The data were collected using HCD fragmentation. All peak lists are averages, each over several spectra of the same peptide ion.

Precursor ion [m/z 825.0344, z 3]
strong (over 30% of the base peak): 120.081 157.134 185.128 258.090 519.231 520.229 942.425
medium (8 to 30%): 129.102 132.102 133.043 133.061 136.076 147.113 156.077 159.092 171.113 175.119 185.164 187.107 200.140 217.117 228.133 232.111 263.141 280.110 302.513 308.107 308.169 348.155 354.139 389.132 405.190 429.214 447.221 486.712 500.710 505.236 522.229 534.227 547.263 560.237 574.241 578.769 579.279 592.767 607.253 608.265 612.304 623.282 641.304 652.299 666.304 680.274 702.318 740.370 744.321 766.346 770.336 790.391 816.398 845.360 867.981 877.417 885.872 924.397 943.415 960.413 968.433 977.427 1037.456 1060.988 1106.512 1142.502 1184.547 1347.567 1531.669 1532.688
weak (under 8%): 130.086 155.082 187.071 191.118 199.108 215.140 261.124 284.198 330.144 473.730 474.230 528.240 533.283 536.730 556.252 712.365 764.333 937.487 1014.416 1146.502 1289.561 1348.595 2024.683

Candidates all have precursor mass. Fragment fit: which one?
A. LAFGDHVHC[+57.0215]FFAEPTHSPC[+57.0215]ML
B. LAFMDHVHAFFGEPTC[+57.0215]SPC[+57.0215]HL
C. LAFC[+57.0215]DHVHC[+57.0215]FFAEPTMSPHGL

A fits best.

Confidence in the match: confident, 99%
Ion assignments: 120.08 Imm-F, 157.13 a2, 520.23 y4, 519.23 b9^2, 185.13 b2, 942.43 y8, 592.77 b10^2, 666.30 b11^2, 877.42 b8, 133.04 Imm-C(cam), 924.40 y8-18, 943.42 y8 iso1, 740.37 b7, 977.43 b17^2, 263.14 y2, 132.10 y1, 623.28 b6-18, 766.35 b13^2, 744.32 y6, 607.25 y5, 1037.46 b9, 641.30 b6, 968.43 b17-18^2, 1142.50 y10, 1532.69 b13 iso1, 389.13 int(PC[+57.0215]M), 845.36 y7, 680.27 int(PTHSPC[+57.0215]), 348.16 int(FAE), 1531.67 b13, 534.23 int(HVHC[+57.0215]), 1184.55 b10, 712.37 a7, 330.14 int(FAE-18), 1289.56 y11